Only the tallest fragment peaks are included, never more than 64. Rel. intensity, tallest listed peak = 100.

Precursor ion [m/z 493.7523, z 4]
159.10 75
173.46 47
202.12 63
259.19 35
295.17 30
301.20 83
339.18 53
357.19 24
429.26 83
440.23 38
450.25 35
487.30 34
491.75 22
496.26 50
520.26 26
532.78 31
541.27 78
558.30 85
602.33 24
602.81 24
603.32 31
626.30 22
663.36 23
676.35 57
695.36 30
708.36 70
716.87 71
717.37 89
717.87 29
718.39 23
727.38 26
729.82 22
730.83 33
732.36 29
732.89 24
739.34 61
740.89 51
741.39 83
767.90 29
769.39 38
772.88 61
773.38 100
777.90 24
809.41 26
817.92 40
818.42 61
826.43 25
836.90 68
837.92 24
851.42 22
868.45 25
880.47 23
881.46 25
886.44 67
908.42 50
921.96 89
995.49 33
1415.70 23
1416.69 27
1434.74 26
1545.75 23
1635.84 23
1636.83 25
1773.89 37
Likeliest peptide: SPHTTEVVGGAPQHEQIGK
Reliability: confident, 99%
Other candidates: none
PTMs: none
Chemical formula: C84H134N26O29
Monoisotopic mass: 1970.9810 Da
Matched intensity: 54%
Bond coverage: 12 of 18
Precursor neutral mass: 1970.980 Da
Marked peaks: c15 2+ isotope = 773.38; c18 2+ = 921.96; z14 2+ isotope = 717.37; z5 = 558.30; z3 = 301.20; z4 = 429.26; c5 = 541.27; z14 2+ = 716.87; c14 2+ = 708.36; c16 2+ = 836.90; z17 2+ = 886.44; c2 = 202.12; z16 2+ isotope = 818.42; c15 2+ = 772.88; c3 = 339.18; z9 2+ = 496.26; z16 2+ = 817.92; c4 = 440.23; c7 = 769.39; z12 2+ isotope = 603.32; z6 = 695.36; c8 = 868.45; z12 2+ = 602.81; z16+H = 1635.84; c14 = 1415.70; c10 2+ = 491.75

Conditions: Sample species: Mus musculus. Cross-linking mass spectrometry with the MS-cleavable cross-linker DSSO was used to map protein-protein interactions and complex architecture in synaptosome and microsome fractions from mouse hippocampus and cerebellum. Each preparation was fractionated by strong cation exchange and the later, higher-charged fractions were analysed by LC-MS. Sample details: run type: fraction series; strain: C57BL/6; material: cerebellum; extract: synaptosome fraction; treatment: DSSO cross-linking; fraction: SCX fraction 18. The proteins had been digested by trypsin. Peptides were fragmented with ETD and the spectra were recorded on LTQ Orbitrap Elite.